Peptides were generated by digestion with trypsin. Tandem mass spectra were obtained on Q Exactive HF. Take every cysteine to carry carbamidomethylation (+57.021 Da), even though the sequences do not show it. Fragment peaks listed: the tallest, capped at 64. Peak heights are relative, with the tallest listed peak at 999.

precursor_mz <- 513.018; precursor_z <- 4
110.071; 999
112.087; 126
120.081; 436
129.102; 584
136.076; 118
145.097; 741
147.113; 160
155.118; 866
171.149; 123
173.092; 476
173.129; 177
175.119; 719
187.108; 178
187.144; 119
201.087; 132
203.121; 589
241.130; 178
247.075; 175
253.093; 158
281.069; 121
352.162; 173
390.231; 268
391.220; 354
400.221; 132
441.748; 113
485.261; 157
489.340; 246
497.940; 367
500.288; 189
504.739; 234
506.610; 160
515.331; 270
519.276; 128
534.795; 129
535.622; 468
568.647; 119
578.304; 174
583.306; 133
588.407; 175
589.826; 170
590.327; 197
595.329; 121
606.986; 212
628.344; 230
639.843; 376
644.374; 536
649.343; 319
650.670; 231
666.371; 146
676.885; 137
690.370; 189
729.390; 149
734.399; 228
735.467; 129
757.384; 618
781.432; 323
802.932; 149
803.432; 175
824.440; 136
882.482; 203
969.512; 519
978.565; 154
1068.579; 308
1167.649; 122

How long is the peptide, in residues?
18 residues in total.

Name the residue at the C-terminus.
It is arginine (R).

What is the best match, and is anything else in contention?
1) VMDVHDGKVVSTHEQVLR - 99%

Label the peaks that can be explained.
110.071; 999 immonium H
112.087; 126 immonium R-NH3
120.081; 436 unassigned
129.102; 584 unassigned
136.076; 118 unassigned
145.097; 741 unassigned
147.113; 160 unassigned
155.118; 866 unassigned
171.149; 123 unassigned
173.092; 476 unassigned
173.129; 177 unassigned
175.119; 719 y1
187.108; 178 unassigned
187.144; 119 unassigned
201.087; 132 unassigned
203.121; 589 a2
241.130; 178 unassigned
247.075; 175 unassigned
253.093; 158 unassigned
281.069; 121 unassigned
352.162; 173 DVH internal
390.231; 268 unassigned
391.220; 354 y6^2
400.221; 132 DGKV internal
441.748; 113 y7^2
485.261; 157 y8^2
489.340; 246 unassigned
497.940; 367 unassigned
500.288; 189 unassigned
504.739; 234 unassigned
506.610; 160 unassigned
515.331; 270 y4
519.276; 128 unassigned
534.795; 129 y9^2
535.622; 468 y14^3
568.647; 119 y15^3
578.304; 174 unassigned
583.306; 133 unassigned
588.407; 175 unassigned
589.826; 170 unassigned
590.327; 197 unassigned
595.329; 121 unassigned
606.986; 212 y16^3
628.344; 230 unassigned
639.843; 376 unassigned
644.374; 536 y5
649.343; 319 unassigned
650.670; 231 y17^3
666.371; 146 unassigned
676.885; 137 y12^2
690.370; 189 unassigned
729.390; 149 unassigned
734.399; 228 y13^2
735.467; 129 unassigned
757.384; 618 unassigned
781.432; 323 y6
802.932; 149 y14^2
803.432; 175 y14^2+i
824.440; 136 unassigned
882.482; 203 y7
969.512; 519 y8
978.565; 154 unassigned
1068.579; 308 y9
1167.649; 122 y10

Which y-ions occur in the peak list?
y1, y4, y5, y6, y7, y8, y9, y10, y12, y13, y14, y15, y16 and y17.

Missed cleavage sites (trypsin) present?
Yes, 1; the enzyme did not cut after K8.

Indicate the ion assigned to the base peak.
m/z 110.071 is due to immonium H, that is, the immonium ion of histidine.

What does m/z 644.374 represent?
That peak, m/z 644.374, is y5: the last 5 residues (EQVLR), charge 1+.